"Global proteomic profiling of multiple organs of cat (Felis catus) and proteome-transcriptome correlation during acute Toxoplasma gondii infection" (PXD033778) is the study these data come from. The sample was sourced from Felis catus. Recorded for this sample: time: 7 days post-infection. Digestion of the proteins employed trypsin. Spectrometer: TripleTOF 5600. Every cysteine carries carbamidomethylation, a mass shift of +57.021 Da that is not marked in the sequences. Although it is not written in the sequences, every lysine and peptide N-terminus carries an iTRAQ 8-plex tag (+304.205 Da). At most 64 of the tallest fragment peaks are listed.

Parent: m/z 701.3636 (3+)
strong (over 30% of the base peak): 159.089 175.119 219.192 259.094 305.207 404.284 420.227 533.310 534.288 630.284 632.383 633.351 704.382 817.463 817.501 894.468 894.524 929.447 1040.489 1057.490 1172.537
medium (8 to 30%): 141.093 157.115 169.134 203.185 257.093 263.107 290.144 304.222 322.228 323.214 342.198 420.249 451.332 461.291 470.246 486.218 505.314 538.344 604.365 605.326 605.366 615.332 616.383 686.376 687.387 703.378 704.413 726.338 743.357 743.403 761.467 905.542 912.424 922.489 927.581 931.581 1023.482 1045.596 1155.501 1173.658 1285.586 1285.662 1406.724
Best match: DGGVAIIDQWICSHAR
Match probability: 99%
Mods: only the fixed ones
Calculated monoisotopic mass: 2101.0682 Da
Bond coverage: 11 of 15
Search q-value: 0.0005
Neutral mass: 2101.069 Da
Order not shown by the fragments: D1-G3, S13-A15
Peak annotations: y1 at 175.119 | y4 at 470.246 | y5 at 630.284 | y6 at 743.357 | y7 at 929.447 | y8 at 1057.490 | y9 at 1172.537 | y10 at 1285.586 | b3 at 534.288 | b4 at 633.351 | b5 at 704.382 | b6 at 817.463 | b8 at 1045.596 | b9 at 1173.658 | y6-NH3 at 726.338 | y7-NH3 at 912.424 | y8-NH3 at 1040.489 | y9-NH3 at 1155.501 | b4-H2O at 615.332 | b5-H2O at 686.376 | imm(W) at 159.089